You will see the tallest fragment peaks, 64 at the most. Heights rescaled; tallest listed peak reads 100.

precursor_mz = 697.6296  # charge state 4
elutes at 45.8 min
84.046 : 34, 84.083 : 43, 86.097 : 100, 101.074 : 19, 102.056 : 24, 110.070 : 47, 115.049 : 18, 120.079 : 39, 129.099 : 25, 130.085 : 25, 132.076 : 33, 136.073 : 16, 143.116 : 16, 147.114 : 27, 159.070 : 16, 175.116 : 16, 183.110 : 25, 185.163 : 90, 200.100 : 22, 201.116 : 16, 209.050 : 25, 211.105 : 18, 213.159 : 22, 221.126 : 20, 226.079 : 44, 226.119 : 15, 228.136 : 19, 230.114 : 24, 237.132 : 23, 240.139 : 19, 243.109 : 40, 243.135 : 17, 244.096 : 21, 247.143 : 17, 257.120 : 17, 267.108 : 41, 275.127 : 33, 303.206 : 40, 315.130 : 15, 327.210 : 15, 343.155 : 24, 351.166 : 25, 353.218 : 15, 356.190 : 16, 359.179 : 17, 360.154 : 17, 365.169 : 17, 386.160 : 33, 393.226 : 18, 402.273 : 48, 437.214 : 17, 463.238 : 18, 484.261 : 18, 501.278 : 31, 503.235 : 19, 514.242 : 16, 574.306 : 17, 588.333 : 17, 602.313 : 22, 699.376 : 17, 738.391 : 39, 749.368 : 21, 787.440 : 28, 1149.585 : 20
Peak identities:
ion	m/z
y1	147.114
y3	303.206
y4	402.273
y6	588.333
y8	787.440
b2	213.159
b3	327.210
y1-17	130.085
y7-17	699.376
a2	185.163
QGE internal	315.130
HEVA internal	437.214
Imm-E-18	84.046
Imm-K-17	84.083
Imm-L/I	86.097
Imm-E	102.056
Imm-H	110.070
Imm-F	120.079
Peptide matches:
* VLNQVGLETFVVHHEVAQAQGEVGVK (about even)
Precursor neutral mass: 2786.489 Da

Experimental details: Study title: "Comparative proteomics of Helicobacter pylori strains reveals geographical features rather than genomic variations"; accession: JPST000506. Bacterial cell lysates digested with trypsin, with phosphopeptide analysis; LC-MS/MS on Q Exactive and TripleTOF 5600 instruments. Recorded for this sample: organism: Helicobacter pylori. Protein cleavage by trypsin.